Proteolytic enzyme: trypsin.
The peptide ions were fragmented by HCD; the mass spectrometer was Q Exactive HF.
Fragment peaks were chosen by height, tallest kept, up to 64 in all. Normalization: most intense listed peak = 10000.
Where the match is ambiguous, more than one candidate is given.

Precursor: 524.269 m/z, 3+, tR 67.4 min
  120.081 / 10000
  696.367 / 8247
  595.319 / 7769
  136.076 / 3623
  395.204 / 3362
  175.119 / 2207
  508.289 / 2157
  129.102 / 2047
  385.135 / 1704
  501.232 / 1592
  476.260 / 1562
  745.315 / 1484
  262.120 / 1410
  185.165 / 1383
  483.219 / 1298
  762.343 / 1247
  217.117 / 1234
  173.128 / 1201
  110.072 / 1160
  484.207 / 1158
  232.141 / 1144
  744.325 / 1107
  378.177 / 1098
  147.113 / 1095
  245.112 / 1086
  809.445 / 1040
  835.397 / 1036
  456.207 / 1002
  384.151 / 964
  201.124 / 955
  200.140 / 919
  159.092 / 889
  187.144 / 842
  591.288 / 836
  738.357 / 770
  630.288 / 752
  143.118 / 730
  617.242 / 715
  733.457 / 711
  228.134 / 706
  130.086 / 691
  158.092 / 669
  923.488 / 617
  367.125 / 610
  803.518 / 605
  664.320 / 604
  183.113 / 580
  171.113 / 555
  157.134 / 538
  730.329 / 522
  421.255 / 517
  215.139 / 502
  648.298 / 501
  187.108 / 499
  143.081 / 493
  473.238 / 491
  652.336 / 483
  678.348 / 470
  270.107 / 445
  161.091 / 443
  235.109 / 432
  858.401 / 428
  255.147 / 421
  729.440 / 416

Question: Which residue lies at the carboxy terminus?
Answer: The residue is arginine (R).

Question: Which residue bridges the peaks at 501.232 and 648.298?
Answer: The peaks are 147.066 apart, matching phenylalanine (F) with residue mass 147.068.

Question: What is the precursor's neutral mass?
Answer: The value is 1569.785 Da, the product of (m/z − 1.00728) and 3.

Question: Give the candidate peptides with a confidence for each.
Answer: QGTDVFNITSLYGR - 99%

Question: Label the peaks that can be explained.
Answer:
immonium F: 120.081
immonium Y: 136.076
a2: 158.092
internal SL-CO: 173.128
y1: 175.119
internal SL-H2O: 183.113
internal IT-CO: 187.144
internal NI-CO: 200.140
internal SL: 201.124
internal IT: 215.139
internal NI: 228.134
y2: 232.141
internal FN: 262.120
b3-NH3: 270.107
y3-NH3: 378.177
b4-H2O: 384.151
b4-NH3: 385.135
y3: 395.204
a5: 473.238
b5-H2O: 483.219
b5-NH3: 484.207
b5: 501.232
y4: 508.289
y5: 595.319
b6-H2O: 630.288
b6: 648.298
y6: 696.367
b7-H2O: 744.325
b7-NH3: 745.315
b7: 762.343
y7: 809.445
b8-NH3: 858.401
y8: 923.488

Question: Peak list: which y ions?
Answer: y1, y2, y3, y4, y5, y6, y7 and y8.

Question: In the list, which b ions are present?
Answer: b5, b6 and b7.